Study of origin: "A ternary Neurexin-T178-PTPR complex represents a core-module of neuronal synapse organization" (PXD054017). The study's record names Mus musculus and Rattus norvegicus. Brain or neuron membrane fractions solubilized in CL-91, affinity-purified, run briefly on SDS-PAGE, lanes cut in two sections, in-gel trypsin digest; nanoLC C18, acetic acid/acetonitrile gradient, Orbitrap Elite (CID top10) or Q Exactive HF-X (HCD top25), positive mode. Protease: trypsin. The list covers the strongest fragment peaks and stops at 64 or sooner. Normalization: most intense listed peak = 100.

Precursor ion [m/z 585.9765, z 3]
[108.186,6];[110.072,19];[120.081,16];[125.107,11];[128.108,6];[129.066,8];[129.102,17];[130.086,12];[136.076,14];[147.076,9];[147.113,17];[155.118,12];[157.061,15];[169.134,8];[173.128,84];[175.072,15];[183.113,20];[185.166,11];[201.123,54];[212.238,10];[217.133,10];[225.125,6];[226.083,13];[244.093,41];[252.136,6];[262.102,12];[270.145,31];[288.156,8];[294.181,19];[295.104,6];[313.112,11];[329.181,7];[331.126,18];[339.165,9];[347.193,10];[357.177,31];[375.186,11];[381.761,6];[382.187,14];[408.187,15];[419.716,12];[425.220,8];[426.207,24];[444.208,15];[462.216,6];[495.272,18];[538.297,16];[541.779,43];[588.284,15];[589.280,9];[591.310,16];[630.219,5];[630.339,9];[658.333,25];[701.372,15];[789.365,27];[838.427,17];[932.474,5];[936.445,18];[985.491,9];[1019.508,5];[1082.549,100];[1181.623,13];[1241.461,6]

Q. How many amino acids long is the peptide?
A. A total of 15 residues.

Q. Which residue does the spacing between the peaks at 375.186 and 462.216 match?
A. Peak-to-peak difference 87.030; matches serine (S), residue mass 87.032.

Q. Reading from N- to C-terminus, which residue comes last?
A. K, that is, lysine.

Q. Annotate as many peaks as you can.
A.
  147.113 y1 +K
  294.181 y2 +F
  425.220 y3 +M
  588.284 y4 +Y
  701.372 y5 +L
  838.427 y6 +H
  419.716 y6++
  985.491 y7 +F
  1082.549 y8 +P
  541.779 y8++
  1181.623 y9 +V
  591.310 y9++
  201.123 b2 +LS
  288.156 b3 +S
  375.186 b4 +S
  462.216 b5 +S
  129.102 y1-H2O
  130.086 y1-NH3
  183.113 b2-H2O
  270.145 b3-H2O
  357.177 b4-H2O
  444.208 b5-H2O
  173.128 a2
  347.193 a4
  147.076 int(SS-CO)
  157.061 int(SS-H2O)
  175.072 int(SS)
  244.093 int(SSS-H2O)
  262.102 int(SSS)
  382.187 int(PFH)
  495.272 int(PFHL)
  658.333 int(PFHLY)
  110.072 imm H
  120.081 imm F
  136.076 imm Y

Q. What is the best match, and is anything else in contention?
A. LSSSSIVPFHLYMFK
ID confidence: confident

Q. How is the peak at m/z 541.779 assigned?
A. You are looking at y8++ at m/z 541.779, which corresponds to the last 8 residues (PFHLYMFK), charge 2+.